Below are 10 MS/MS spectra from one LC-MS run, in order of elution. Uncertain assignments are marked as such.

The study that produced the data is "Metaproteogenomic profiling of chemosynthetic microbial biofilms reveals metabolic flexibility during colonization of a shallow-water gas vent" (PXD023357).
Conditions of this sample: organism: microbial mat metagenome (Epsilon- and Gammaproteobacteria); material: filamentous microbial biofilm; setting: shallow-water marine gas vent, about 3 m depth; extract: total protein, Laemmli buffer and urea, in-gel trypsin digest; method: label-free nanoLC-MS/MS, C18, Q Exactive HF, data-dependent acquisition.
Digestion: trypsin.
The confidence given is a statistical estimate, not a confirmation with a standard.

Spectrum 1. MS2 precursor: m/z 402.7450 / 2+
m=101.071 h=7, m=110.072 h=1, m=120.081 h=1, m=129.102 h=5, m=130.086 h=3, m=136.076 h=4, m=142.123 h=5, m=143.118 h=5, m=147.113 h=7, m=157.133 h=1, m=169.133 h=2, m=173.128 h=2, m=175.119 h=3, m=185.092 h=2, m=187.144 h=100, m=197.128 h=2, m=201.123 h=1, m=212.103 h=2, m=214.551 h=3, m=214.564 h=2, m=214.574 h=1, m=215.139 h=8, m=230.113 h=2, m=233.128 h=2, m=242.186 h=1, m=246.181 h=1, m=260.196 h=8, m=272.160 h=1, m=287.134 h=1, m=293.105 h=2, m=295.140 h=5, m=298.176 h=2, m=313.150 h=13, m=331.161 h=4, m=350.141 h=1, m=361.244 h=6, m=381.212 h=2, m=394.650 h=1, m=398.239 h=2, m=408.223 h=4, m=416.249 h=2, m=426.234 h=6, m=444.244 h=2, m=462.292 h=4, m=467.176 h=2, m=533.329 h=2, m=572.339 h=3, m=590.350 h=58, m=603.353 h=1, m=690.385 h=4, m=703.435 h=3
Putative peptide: TIGATTLK (98%)
Assigned peaks: 187.144 [a2]; 590.350 [y6]; 260.196 [y2]; 215.139 [b2]; 147.113 [y1]; 426.234 [b5-H2O]; 361.244 [y3]; 129.102 [y1-H2O]; 331.161 [int(GATT)]; 462.292 [y4]; 572.339 [y6-H2O]; 703.435 [y7]; 130.086 [y1-NH3]; 416.249 [a5]; 444.244 [b5]; 197.128 [b2-H2O]; 533.329 [y5]; 230.113 [int(GAT)]; 212.103 [int(GAT-H2O)]; 272.160 [b3]; 242.186 [y2-H2O]

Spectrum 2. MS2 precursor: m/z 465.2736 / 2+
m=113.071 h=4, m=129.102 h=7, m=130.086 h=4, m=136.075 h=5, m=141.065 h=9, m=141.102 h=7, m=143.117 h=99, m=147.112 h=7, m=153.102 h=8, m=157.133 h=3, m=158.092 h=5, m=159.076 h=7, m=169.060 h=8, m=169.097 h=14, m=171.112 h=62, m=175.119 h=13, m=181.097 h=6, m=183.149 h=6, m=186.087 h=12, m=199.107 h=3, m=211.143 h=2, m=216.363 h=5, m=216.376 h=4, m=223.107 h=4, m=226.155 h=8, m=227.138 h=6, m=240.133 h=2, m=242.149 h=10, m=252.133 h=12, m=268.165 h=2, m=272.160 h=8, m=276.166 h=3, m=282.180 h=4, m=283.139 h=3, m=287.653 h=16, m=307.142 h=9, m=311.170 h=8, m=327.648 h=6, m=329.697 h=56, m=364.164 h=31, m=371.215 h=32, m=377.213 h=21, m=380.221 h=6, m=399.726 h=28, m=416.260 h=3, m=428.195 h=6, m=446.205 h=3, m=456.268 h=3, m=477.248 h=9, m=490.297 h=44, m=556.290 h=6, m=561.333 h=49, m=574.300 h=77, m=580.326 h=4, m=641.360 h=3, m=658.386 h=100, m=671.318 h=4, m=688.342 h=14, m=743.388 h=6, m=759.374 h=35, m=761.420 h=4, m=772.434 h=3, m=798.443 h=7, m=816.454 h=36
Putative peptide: IGTPAITTR (98%)
Assigned peaks: 658.386 [y6]; 143.117 [a2]; 171.112 [b2]; 329.697 [y6(2+)]; 561.333 [y5]; 490.297 [y4]; 816.454 [y8]; 371.215 [y7-H2O(2+)]; 399.726 [y8-H2O(2+)]; 377.213 [y3]; 169.097 [int(PA)]; 175.119 [y1]; 141.065 [int(GT-H2O)]; 272.160 [b3]; 153.102 [b2-H2O]; 141.102 [int(PA-CO)]; 798.443 [y8-H2O]; 159.076 [int(GT)]; 181.097 [int(TP-H2O)]; 380.221 [y7(2+)]; 158.092 [y1-NH3]; 282.180 [int(PAI)]; 276.166 [y2]; 641.360 [y6-NH3]; 199.107 [int(TP)]; 456.268 [prec-H2O(2+)]
Likely also present: GIANPIGC[Carbamidomethyl]K/2 at m/z 465.25, with 147.112 [y1]; 242.149 [b3]; 307.142 [y2]; 364.164 [y3]; 477.248 [y4]; 574.300 [y5]; 688.342 [y6]; 759.374 [y7]

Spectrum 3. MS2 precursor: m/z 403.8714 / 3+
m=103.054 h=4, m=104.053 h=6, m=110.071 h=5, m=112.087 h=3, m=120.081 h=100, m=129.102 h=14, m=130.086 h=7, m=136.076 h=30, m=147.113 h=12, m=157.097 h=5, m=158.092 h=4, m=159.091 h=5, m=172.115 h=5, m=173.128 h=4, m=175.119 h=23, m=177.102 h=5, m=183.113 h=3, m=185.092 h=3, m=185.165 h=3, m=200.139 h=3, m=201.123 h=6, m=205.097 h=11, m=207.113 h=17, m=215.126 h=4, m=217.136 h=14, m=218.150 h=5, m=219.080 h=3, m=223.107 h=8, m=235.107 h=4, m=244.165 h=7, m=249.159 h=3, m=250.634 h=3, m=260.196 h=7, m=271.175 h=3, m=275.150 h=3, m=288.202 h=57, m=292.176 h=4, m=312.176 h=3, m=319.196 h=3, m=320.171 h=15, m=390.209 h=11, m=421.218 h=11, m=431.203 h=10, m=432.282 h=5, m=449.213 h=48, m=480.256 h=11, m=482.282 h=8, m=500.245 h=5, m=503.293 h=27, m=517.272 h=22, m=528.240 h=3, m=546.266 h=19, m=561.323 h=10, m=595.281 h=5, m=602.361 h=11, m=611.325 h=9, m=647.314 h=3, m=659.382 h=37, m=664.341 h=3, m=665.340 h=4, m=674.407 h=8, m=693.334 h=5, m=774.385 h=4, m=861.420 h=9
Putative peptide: RYEPFNDIR (99%)
Assigned peaks: 120.081 [F immonium]; 288.202 [y2]; 449.213 [b3]; 136.076 [Y immonium]; 175.119 [y1]; 517.272 [y4]; 546.266 [b4]; 320.171 [b2]; 421.218 [a3]; 431.203 [b3-H2O]; 500.245 [y4-NH3]; 693.334 [b5]; 665.340 [a5]; 158.092 [y1-NH3]; 292.176 [a2]; 664.341 [y5]; 647.314 [y5-NH3]; 271.175 [y2-NH3]; 112.087 [R-NH3 immonium]

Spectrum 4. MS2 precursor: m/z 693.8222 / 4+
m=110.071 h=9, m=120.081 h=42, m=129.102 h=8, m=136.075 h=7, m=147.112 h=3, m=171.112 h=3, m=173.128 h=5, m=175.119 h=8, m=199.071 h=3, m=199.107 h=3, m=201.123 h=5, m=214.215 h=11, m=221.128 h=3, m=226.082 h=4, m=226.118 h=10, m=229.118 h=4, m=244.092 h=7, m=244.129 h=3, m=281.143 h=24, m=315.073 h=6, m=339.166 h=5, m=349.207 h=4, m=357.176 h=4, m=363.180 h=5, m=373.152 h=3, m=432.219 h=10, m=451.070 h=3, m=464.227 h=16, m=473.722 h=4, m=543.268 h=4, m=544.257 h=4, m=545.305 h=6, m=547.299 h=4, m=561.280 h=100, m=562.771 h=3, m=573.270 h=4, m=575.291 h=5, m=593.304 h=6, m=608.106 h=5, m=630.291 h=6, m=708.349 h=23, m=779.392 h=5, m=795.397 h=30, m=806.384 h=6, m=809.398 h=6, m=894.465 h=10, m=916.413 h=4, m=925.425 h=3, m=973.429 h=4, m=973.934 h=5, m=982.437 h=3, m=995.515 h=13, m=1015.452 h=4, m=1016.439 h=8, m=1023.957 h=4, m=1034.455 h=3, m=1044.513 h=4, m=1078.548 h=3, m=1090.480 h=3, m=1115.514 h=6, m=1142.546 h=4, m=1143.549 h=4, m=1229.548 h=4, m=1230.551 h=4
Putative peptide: ENLVHPNDDVNKGQSSNDTFPTGMR (90%)
Assigned peaks: 561.280 [y5]; 120.081 [F immonium]; 281.143 [y5(2+)]; 708.349 [y6]; 464.227 [y4]; 110.071 [H immonium]; 175.119 [y1]; 1016.439 [b9-H2O]; 244.092 [b2]; 593.304 [b5]; 809.398 [y7]; 1115.514 [b10-H2O]; 575.291 [b5-H2O]; 973.934 [b18-H2O(2+) isotope]; 363.180 [y3]; 339.166 [b3-H2O]; 357.176 [b3]; 226.082 [b2-H2O]; 1023.957 [b19-H2O(2+)]; 1230.551 [b11-H2O isotope]; 973.429 [b18-H2O(2+)]; 544.257 [y5-NH3]; 543.268 [y5-H2O]; 1229.548 [b11-H2O]; 916.413 [b17-NH3(2+)]; 171.112 [int(PT-CO)]; 982.437 [b18(2+)]; 1090.480 [y20(2+)]; 199.107 [int(PT)]; 1034.455 [b9]

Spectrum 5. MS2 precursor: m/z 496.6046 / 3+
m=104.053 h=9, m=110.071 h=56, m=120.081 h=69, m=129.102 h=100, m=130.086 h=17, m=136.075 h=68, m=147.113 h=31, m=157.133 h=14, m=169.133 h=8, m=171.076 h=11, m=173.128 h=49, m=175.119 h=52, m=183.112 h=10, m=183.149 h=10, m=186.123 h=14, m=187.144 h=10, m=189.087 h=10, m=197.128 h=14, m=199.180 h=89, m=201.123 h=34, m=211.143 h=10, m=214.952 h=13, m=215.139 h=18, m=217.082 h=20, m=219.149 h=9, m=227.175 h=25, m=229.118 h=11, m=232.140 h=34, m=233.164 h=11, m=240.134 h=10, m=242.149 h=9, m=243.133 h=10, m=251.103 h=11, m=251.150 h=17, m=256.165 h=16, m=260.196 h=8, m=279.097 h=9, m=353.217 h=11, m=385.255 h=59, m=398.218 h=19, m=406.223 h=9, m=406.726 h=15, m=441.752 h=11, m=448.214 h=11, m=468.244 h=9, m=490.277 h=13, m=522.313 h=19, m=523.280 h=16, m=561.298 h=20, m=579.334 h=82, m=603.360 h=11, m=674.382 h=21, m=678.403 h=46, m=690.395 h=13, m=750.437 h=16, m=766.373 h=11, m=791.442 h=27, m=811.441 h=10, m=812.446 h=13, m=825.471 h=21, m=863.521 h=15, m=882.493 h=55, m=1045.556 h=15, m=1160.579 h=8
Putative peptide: ILTDYGFVGHPLR (99%)
Assigned peaks: 199.180 [a2]; 579.334 [y5]; 120.081 [F immonium]; 136.075 [Y immonium]; 385.255 [y3]; 110.071 [H immonium]; 882.493 [y8]; 175.119 [y1]; 678.403 [y6]; 227.175 [b2]; 825.471 [y7]; 217.082 [int(TD)]; 522.313 [y4]; 215.139 [int(LT)]; 523.280 [y9(2+)]; 1045.556 [y9]; 197.128 [int(LT-H2O)]; 251.103 [int(DY-CO)]; 441.752 [y8(2+)]; 187.144 [int(LT-CO)]; 183.149 [int(PL-CO)]; 189.087 [int(TD-CO)]; 211.143 [int(PL)]; 279.097 [int(DY)]; 1160.579 [y10]

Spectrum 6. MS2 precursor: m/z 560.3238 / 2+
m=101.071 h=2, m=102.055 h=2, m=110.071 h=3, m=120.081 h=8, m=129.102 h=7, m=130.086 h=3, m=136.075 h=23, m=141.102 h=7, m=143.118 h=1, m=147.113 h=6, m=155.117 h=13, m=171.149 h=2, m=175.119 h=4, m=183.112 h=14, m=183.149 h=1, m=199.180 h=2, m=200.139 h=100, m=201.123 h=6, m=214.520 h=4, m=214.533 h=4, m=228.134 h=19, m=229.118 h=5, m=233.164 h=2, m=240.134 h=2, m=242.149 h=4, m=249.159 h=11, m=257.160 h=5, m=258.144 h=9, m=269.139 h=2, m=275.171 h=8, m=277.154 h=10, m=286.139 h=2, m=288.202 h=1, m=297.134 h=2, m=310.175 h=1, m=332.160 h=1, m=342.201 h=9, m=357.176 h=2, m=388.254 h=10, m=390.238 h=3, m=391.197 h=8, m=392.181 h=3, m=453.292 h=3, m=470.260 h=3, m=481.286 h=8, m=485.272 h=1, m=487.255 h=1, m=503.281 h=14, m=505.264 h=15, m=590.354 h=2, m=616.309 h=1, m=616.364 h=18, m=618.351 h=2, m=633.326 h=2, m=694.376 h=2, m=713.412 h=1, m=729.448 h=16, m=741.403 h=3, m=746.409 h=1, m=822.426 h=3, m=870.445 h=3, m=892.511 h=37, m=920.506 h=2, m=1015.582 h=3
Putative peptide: NIYIIDLQK (98%)
Assigned peaks: 200.139 [a2]; 892.511 [y7]; 136.075 [Y immonium]; 228.134 [b2]; 616.364 [y5]; 729.448 [y6]; 505.264 [int(YIID)]; 503.281 [y4]; 249.159 [int(IY-CO)]; 388.254 [y3]; 277.154 [int(IY)]; 342.201 [int(IID)]; 258.144 [y2-NH3]; 275.171 [y2]; 391.197 [b3]; 129.102 [y1-H2O]; 201.123 [int(ID-CO)]; 147.113 [y1]; 229.118 [int(ID)]; 257.160 [y2-H2O]; 242.149 [int(LQ)]; 130.086 [y1-NH3]; 470.260 [int(IDLQ)]; 390.238 [int(IYI)]; 357.176 [int(DLQ)]; 101.071 [Q immonium]; 485.272 [y4-H2O]; 487.255 [b4-NH3]

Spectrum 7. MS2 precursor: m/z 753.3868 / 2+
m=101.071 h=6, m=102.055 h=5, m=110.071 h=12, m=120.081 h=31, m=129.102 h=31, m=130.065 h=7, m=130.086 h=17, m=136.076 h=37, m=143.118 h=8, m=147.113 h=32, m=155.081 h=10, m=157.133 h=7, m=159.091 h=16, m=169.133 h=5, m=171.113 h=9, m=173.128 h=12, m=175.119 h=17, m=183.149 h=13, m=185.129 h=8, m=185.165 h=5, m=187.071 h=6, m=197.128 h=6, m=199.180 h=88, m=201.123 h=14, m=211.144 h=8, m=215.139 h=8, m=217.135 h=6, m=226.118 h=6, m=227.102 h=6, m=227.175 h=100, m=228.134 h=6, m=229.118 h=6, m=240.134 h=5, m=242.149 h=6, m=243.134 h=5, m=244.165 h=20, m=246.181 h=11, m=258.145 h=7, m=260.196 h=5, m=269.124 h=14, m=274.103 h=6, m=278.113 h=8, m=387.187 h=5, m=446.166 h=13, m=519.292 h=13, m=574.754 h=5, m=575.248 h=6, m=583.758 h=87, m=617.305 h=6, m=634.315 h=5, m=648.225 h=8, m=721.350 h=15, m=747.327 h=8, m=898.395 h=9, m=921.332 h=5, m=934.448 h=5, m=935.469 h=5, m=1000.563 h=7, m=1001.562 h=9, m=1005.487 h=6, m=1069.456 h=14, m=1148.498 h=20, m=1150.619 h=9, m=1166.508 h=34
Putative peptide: unidentified

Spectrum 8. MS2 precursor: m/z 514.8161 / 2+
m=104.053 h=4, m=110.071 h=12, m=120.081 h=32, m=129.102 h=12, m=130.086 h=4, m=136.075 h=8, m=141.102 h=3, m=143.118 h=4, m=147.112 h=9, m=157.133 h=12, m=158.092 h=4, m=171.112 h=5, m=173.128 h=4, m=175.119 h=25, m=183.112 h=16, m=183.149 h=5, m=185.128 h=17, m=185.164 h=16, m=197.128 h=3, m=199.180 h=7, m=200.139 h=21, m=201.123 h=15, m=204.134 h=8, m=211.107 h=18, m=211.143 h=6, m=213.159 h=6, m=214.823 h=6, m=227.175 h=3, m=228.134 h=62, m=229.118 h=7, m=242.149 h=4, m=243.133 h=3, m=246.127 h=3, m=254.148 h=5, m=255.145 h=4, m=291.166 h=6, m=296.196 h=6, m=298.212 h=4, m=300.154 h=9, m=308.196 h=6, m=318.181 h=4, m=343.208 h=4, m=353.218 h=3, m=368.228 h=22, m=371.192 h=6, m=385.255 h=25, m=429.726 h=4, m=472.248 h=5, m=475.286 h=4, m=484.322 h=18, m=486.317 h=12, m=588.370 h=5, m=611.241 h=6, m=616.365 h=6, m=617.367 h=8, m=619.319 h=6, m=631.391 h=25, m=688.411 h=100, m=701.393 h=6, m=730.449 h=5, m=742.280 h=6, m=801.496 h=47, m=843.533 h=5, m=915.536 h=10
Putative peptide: LNIGFVPIR (99%)
Assigned peaks: 688.411 [y6]; 228.134 [b2]; 801.496 [y7]; 120.081 [F immonium]; 385.255 [y3]; 631.391 [y5]; 175.119 [y1]; 368.228 [y3-NH3]; 200.139 [a2]; 211.107 [b2-NH3]; 484.322 [y4]; 915.536 [y8]; 211.143 [int(PI)]; 183.149 [int(PI-CO)]; 171.112 [int(IG)]; 143.118 [int(IG-CO)]; 158.092 [y1-NH3]; 318.181 [int(IGF)]; 197.128 [int(VP)]

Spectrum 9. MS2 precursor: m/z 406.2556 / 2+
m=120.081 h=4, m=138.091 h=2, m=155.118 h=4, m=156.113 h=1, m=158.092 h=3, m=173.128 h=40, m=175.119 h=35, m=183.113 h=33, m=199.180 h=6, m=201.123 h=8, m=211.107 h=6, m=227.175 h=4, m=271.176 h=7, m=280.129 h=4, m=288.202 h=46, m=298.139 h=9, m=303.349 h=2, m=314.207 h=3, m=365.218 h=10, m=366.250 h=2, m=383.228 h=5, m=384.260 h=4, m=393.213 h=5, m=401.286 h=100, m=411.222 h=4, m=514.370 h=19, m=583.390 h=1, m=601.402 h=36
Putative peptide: [Gln->pyro-Glu]-QVSLLLR (90%)
Assigned peaks: 401.286 [y3]; 288.202 [y2]; 173.128 [int(SL-CO)]; 601.402 [y5]; 175.119 [y1]; 183.113 [a2]; 514.370 [y4]; 298.139 [b3]; 201.123 [int(SL)]; 271.176 [y2-NH3]; 211.107 [b2]; 199.180 [int(LL-CO)]; 383.228 [a4]; 393.213 [b4-H2O]; 280.129 [b3-H2O]; 384.260 [y3-NH3]; 227.175 [int(LL)]; 411.222 [b4]; 158.092 [y1-NH3]; 314.207 [int(SLL)]; 583.390 [y5-H2O]

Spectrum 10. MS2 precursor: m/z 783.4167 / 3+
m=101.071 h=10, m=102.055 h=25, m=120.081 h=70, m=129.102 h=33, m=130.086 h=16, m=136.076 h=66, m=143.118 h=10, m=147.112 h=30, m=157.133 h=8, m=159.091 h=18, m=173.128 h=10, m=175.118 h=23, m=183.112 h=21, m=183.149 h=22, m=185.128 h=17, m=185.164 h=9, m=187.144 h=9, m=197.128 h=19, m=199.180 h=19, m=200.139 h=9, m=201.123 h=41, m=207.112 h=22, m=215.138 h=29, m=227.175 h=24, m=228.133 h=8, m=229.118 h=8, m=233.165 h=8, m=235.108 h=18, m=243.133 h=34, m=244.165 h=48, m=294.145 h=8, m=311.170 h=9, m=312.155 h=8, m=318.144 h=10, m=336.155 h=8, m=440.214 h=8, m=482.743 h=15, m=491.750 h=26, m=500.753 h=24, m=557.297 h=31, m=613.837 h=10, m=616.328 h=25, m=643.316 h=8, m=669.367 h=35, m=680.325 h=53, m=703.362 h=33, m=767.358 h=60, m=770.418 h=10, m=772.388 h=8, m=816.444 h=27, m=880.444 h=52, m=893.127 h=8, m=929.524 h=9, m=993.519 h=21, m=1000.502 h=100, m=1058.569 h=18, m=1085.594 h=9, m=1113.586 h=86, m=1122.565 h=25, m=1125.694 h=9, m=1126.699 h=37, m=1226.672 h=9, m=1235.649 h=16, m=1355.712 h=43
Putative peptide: ARQEAITTELIEIISGM[Oxidation]ESLK (99%)
Assigned peaks: 1000.502 [b9]; 1113.586 [b10]; 767.358 [y7]; 680.325 [y6]; 880.444 [y8]; 1355.712 [b12]; 201.123 [int(IS)]; 669.367 [b6]; 243.133 [int(EL)]; 129.102 [y1-H2O]; 703.362 [y7-CH4SO]; 557.297 [b10(2+)]; 147.112 [y1]; 215.138 [int(IT)]; 816.444 [y8-CH4SO]; 491.750 [b9-H2O(2+)]; 1122.565 [y10]; 102.055 [E immonium]; 616.328 [y6-CH4SO]; 227.175 [int(LI)]; 500.753 [b9(2+)]; 993.519 [y9]; 183.112 [int(IS-H2O)]; 199.180 [int(LI-CO)]; 197.128 [int(IT-H2O)]; 1058.569 [y10-CH4SO]; 185.128 [int(AI)]; 130.086 [y1-NH3]; 1235.649 [y11]; 770.418 [b7]; 101.071 [Q immonium]; 613.837 [b11(2+)]; 173.128 [int(IS-CO)]; 187.144 [int(IT-CO)]; 929.524 [y9-CH4SO]; 1226.672 [b11]; 1085.594 [a10]; 157.133 [int(AI-CO)]; 312.155 [y5(2+)]